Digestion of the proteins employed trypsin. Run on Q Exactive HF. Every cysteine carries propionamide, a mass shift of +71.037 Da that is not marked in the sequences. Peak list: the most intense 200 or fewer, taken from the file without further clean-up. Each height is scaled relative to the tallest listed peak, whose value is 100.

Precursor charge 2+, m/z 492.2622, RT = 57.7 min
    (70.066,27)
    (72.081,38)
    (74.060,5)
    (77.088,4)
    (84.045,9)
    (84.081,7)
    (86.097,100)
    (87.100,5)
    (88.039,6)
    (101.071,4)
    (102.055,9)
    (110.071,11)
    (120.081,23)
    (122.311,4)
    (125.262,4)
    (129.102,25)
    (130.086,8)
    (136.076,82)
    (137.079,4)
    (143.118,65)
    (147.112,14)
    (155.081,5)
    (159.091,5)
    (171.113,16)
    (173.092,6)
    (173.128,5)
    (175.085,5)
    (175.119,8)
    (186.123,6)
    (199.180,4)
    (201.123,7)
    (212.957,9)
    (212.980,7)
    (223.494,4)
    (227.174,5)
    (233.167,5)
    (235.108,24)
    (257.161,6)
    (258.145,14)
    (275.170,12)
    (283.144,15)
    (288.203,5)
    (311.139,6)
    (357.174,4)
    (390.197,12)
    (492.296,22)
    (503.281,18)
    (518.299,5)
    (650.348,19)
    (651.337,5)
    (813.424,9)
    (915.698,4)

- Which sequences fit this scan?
  GLYFLDQK - 0.99

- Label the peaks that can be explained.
  86.097 imm L/I; 136.076 imm Y; 143.118 a2; 129.102 y1-H2O; 120.081 imm F; 650.348 y5; 503.281 y4; 171.113 b2; 283.144 int. YF-CO; 147.112 y1; 258.145 y2-NH3; 275.170 y2; 390.197 y3; 84.045 imm Q-NH3; 130.086 y1-NH3; 84.081 imm K-NH3; 257.161 y2-H2O; 88.039 imm D; 311.139 int. YF; 87.100 imm L/I M+1; 101.071 imm Q; 357.174 int. LDQ; 137.079 imm Y M+1

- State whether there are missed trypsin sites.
  There are none.